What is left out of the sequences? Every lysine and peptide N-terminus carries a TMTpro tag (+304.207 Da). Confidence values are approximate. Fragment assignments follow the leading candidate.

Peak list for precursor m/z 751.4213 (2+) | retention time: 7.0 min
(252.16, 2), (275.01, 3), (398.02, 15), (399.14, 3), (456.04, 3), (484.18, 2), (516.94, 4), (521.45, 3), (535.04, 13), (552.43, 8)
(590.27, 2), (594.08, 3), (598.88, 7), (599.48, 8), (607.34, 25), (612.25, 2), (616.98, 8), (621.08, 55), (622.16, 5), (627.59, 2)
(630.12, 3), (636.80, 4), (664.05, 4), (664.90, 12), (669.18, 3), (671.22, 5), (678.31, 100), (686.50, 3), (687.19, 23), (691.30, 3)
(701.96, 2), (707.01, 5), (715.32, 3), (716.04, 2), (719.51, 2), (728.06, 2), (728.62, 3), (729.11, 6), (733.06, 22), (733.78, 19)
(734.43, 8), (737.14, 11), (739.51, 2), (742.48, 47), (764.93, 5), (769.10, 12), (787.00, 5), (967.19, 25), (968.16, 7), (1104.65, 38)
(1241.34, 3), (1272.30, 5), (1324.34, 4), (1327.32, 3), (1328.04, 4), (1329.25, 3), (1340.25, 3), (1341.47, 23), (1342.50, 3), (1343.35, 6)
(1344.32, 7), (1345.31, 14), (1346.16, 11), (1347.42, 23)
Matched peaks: 398.02: y3, 399.14: y3 isotope, 535.04: y4, 621.08: b5 2+, 664.05: y5, 678.31: b6 2+, 737.14: b1, 742.48: prec-H2O 2+, 967.19: b3, 968.16: b3 isotope, 1104.65: b4
First choice: KTEHHNQ - 0.98
Mods: only the fixed ones; Precursor error: -0.9 ppm; Share of listed intensity explained: 47%; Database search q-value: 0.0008; Precursor neutral mass: 1500.828 Da; Order not shown by the fragments: none

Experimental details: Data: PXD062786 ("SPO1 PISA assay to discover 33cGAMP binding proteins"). Sample: Bacillus phage SPO1. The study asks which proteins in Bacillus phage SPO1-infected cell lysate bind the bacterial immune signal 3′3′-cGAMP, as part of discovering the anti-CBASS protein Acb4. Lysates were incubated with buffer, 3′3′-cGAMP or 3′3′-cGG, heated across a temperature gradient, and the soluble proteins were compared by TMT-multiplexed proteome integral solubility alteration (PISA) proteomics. Experimental condition: material: phage-infected cell lysate; extract: soluble protein after heat treatment (PISA); multiplexed conditions: buffer control, 3′3′-cGAMP 200 µM, 3′3′-cGG 200 µM; heat gradient 48–58 °C. Enzyme: trypsin. The instrument was Orbitrap Eclipse, and the fragmentation method was CID. Expect fragment mass errors of up to 0.5 m/z.